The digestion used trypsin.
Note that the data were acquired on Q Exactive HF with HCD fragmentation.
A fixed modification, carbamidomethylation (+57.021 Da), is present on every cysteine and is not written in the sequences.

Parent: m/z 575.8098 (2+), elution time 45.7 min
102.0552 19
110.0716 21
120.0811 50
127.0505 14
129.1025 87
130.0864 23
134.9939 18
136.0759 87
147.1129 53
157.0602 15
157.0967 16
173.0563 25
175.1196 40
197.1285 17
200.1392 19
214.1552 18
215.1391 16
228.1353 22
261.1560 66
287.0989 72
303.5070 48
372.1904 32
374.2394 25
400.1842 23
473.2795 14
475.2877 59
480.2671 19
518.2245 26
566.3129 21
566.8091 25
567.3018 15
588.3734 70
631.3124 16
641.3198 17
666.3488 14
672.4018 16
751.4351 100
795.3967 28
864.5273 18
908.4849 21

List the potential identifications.
GDNLYLTINK, probability 0.99

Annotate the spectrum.
129.1025 → y1-H2O
130.0864 → y1-NH3
136.0759 → imm Y
147.1129 → y1
173.0563 → b2
197.1285 → LT-H2O internal
200.1392 → NL-CO internal
215.1391 → LT internal
228.1353 → NL internal
261.1560 → y2
287.0989 → b3
372.1904 → a4
374.2394 → y3
400.1842 → b4
475.2877 → y4
566.8091 → prec-H2O++
567.3018 → prec-NH3++
588.3734 → y5
751.4351 → y6
864.5273 → y7

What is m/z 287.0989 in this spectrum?
The signal at m/z 287.0989 corresponds to b3, namely the first 3 residues (GDN), charge 1+.